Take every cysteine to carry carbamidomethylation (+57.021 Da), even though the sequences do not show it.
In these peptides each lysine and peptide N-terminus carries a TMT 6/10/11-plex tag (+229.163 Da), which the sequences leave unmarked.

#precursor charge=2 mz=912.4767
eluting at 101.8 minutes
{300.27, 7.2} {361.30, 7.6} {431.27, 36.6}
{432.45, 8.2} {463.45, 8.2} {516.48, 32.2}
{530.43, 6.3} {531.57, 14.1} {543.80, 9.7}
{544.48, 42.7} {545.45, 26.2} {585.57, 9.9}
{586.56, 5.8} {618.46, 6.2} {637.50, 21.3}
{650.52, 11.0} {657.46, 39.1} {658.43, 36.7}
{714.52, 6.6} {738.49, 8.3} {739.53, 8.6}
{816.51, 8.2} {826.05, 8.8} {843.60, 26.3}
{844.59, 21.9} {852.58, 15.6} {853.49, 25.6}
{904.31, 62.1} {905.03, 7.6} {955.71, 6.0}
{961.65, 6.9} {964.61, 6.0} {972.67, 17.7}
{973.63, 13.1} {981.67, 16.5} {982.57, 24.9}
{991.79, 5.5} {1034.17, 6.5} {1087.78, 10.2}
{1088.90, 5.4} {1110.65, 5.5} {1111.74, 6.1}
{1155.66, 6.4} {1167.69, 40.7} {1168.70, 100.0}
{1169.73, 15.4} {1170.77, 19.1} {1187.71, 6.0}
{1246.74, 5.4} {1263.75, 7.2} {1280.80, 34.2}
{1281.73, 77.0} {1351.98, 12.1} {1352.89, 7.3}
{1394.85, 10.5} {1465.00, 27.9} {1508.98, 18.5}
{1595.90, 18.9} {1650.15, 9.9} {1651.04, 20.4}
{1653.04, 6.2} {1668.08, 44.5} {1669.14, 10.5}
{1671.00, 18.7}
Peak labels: 361.30: y2, 637.50: y4, 738.49: y5, 852.58: y6, 981.67: y7, 1110.65: y8, 1167.69: y9, 1280.80: y10, 431.27: b2, 544.48: b3, 657.46: b4, 714.52: b5, 843.60: b6, 972.67: b7, 1187.71: b9, 964.61: y7-NH3, 1263.75: y10-NH3, 955.71: b7-NH3, 1170.77: b9-NH3, 516.48: a3, 432.45: b2 M+1, 973.63: b7 M+1
Peptide call: SNILGEENTYLWR [99%]
Modifications: only the fixed ones; Molecular formula: C79[13C]4H127N20[15N]O25; Theoretical neutral mass: 1822.9417 Da; Precursor error: -1.5 ppm; Bond coverage: 9 of 12; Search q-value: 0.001; From protein: Solute carrier family 25 member 3 (Slc25a3, Q8VEM8); Location: 144-156; Observed mass: 1822.939 Da; Specificity: one end was not made by the enzyme

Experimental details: Origin (species): Mus musculus. Conditions of this sample: strain: Diversity Outbred; material: heart; mixed in run: 10 mice of ages 6, 12 and 18 months, both sexes. Proteolysis: trypsin. Acquired on Orbitrap Fusion with CID. The fragment scans are low resolution (about ±0.5 m/z).